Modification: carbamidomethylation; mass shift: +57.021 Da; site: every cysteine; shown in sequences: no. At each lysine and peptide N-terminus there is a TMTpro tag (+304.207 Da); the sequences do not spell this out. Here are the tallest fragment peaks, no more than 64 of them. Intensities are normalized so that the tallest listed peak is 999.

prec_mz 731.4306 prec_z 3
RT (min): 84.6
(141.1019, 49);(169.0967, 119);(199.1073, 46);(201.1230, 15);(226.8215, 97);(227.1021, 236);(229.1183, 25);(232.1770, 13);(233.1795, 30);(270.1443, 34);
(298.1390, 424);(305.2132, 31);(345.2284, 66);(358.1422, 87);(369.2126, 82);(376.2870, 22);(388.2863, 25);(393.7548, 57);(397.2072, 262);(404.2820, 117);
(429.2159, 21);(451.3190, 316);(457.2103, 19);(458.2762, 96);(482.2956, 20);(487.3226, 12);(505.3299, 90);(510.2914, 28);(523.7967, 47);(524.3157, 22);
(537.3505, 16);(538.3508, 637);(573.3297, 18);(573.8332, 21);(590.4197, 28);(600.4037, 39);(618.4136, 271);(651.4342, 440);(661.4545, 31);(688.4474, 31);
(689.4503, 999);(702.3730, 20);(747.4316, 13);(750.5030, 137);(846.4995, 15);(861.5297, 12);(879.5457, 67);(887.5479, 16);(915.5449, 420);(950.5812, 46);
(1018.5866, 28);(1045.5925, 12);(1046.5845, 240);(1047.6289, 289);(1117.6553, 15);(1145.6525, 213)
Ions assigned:
m/z 451.3190: y1 +K
m/z 538.3508: y2 +S
m/z 651.4342: y3 +I
m/z 750.5030: y4 +V
m/z 879.5457: y5 +E
m/z 950.5812: y6 +A
m/z 1047.6289: y7 +P
m/z 524.3157: y7 2+
m/z 404.2820: b1 +V
m/z 505.3299: b2 +T
m/z 618.4136: b3 +L
m/z 689.4503: b4 +A
m/z 915.5449: b6 +PE
m/z 1046.5845: b7 +M
m/z 1145.6525: b8 +V
m/z 861.5297: y5-H2O
m/z 487.3226: b2-H2O
m/z 600.4037: b3-H2O
m/z 376.2870: a1
m/z 590.4197: a3
m/z 661.4545: a4
m/z 887.5479: a6
m/z 1018.5866: a7
m/z 1117.6553: a8
m/z 141.1019: internal AP-CO
m/z 169.0967: internal AP
m/z 199.1073: internal PE-CO
m/z 201.1230: internal IS
m/z 227.1021: internal PE
m/z 229.1183: internal EV
m/z 298.1390: internal APE
m/z 358.1422: internal PEM
m/z 397.2072: internal VPAE
m/z 457.2103: internal PEMV
m/z 510.2914: internal PAEVI
m/z 305.2132: tag ion
Peptide: VTLAPEMVPAEVISK
P(correct): 99%
Modified residues: only the fixed ones
Calculated monoisotopic mass: 2191.2783 Da
Precursor error: -3.8 ppm
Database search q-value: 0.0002

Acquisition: Proteolytic enzyme: trypsin. Mass spectrometer used: Orbitrap Fusion Lumos.